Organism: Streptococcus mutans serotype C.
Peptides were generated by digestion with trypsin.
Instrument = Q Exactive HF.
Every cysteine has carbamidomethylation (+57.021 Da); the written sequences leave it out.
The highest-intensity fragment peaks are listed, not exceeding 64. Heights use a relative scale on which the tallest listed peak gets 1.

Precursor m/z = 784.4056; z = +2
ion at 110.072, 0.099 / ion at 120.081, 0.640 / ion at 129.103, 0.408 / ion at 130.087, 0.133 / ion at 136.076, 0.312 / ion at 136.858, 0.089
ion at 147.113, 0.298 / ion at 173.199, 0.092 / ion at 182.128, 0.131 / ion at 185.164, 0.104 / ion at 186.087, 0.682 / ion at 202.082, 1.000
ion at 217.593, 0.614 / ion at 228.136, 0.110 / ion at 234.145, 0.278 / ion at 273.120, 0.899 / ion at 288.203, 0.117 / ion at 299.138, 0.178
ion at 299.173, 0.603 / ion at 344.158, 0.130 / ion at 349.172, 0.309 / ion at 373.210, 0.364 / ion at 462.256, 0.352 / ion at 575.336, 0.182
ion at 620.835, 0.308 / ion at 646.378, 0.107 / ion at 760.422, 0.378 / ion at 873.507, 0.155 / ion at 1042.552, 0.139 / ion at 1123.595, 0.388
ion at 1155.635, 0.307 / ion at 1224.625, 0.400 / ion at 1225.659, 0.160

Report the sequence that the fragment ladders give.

From precursor m/z 784.4056 and charge 2+, the neutral mass comes to 1566.797 Da.

Reading from the C-terminal end, the y series starts at water plus a proton (19.018):
y1 147.113: +128.095 = K
y2 234.145: +87.032 = S
y3 349.172: +115.027 = a mass that would fit D
y4 462.256: +113.084 = L/I
y5 575.336: +113.080 = L/I
y6 646.378: +71.042 = A
y7 760.422: +114.044 = N
y8 873.507: +113.085 = L/I
y10 1123.595: +250.088 = maybe S + Y; order not shown
Remaining mass between the last y ion and MH+: 444.21 = a gap that this step does not resolve

b ions read from the N-terminal end; the starting point is a proton (1.007):
b2 202.082: +201.075 = maybe N + S; order not shown
b3 273.120: +71.038 = A
b4 344.158: +71.038 = A

b 344.158 plus y 1123.595 differs from the neutral mass plus two protons by 101.06 = T

These singly charged ions give only part of the sequence: [gap 201.075]AAT[gap 250.088]LNALL[gap 115.027]SK. I and L are not distinguished.

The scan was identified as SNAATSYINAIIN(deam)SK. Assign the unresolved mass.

SN weighs 201.075, for the gap of 201.075.
SY weighs 250.095, for the gap of 250.088.
N(deam) weighs 115.027, for the gap of 115.027.
Total: 1566.789 Da calculated, 1566.797 Da from the precursor.

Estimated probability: 99%
Peak assignments: 129.103: y_1-H2O, 130.087: y_1-NH3, 136.076: imm(Y), 147.113: y_1, 186.087: int NA, 202.082: b_2, 228.136: int IN, 234.145: y_2, 273.120: b_3, 299.173: int INA, 344.158: b_4, 349.172: y_3, 462.256: y_4, 575.336: y_5, 646.378: y_6, 760.422: y_7, 873.507: y_8, 1123.595: y_10